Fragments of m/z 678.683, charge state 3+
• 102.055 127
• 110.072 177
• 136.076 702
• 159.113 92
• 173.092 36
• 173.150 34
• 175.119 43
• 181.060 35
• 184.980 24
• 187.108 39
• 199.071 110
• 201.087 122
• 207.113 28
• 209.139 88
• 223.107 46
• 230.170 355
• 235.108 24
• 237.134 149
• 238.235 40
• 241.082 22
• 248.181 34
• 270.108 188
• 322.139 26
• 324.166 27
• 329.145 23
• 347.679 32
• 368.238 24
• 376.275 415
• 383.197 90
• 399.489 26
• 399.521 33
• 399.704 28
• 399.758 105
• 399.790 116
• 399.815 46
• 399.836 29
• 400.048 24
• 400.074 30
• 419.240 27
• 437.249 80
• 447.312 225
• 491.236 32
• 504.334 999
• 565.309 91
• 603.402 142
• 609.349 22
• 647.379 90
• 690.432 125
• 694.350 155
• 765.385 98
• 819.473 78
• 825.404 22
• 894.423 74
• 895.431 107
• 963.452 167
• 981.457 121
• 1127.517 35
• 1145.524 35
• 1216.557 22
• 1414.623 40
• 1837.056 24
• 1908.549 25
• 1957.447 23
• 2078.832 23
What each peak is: 376.28: y1, 447.31: y2, 504.33: y3, 603.40: y4, 690.43: y5, 819.47: y6, 237.13: b2, 324.17: b3, 437.25: b4, 565.31: b5, 694.35: b6, 347.68: b6++, 765.39: b7, 383.20: b7++, 894.42: b8, 981.46: b9, 491.24: b9++, 419.24: b4-H2O, 963.45: b9-H2O, 209.14: a2, 159.11: int VS-CO, 173.09: int EA-CO, 187.11: int VS, 201.09: int EA, 207.11: int YA-CO, 235.11: int YA, 322.14: int SYA, 329.15: int QEA, 102.06: Imm-E, 110.07: Imm-H, 136.08: Imm-Y, 230.17: tag ion
Suggested sequence: HVSIQEAESYAESVGAK[TMT6plex] - 0.99
PTMs: a TMT 6/10/11-plex tag on K17 | Elemental formula: C85[13C]4H141N22[15N]O31 | Explained intensity: 77% | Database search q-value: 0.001 | Organism: Rattus norvegicus | Neutral mass: 2033.027 Da

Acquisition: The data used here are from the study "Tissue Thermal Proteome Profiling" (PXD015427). Sample: Rattus norvegicus. The proteins underwent trypsin digestion. Spectra from Q Exactive, fragmentation method HCD.